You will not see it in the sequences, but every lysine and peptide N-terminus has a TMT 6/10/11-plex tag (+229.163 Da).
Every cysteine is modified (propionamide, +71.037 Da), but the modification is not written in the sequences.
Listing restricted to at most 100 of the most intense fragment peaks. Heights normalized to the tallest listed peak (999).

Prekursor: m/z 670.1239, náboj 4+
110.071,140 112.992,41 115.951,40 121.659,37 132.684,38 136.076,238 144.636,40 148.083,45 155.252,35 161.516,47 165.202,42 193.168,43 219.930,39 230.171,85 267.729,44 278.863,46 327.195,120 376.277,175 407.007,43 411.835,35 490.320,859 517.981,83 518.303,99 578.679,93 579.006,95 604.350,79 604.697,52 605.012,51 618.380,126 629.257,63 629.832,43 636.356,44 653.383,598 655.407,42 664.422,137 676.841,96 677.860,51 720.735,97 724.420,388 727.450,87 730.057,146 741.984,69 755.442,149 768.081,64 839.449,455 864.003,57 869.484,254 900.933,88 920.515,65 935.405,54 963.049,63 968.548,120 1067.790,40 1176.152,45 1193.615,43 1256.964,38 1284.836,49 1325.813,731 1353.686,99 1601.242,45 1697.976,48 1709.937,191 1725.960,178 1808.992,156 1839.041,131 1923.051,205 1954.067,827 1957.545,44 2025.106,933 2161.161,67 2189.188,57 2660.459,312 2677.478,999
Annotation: 376.277 -> y1, 490.320 -> y2, 653.383 -> y3, 327.195 -> y3^2, 724.420 -> y4, 839.449 -> y5, 676.841 -> y9^2, 1709.937 -> y10, 1808.992 -> y11, 1923.051 -> y12, 618.380 -> b3, 755.442 -> b4, 869.484 -> b5, 968.548 -> b6, 1325.813 -> b7, 1725.960 -> b10, 1839.041 -> b11, 1954.067 -> b12, 2025.106 -> b13, 730.057 -> b14^3, 768.081 -> b15^3, 636.356 -> y3-NH3, 727.450 -> a4, 2677.478 -> prec, 629.257 -> int. PECLD, 110.071 -> imm H, 136.076 -> imm Y, 230.171 -> tag ion
Possible sequences:
* LQFHNVKPECLDAYNK, probability 99%
Theoretical neutral mass: 2676.4666 Da; Protein match: Protein NipSnap homolog 2 (Nipsnap2, O55126); Taxon: Mus musculus; Neutral mass: 2676.466 Da; Order not shown by the fragments: L1-F3, P8-C10

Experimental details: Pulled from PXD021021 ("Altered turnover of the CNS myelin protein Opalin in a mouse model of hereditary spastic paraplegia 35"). Sample species: Mus musculus. Recorded for this sample: material: brain myelin; mixed conditions: wild type and FA2H knockout at 6, 13 and 17 months. The digest was prepared with trypsin. What were the spectra measured on? LTQ Orbitrap Velos. The software merged each recognised isotope cluster into one peak at charge 1.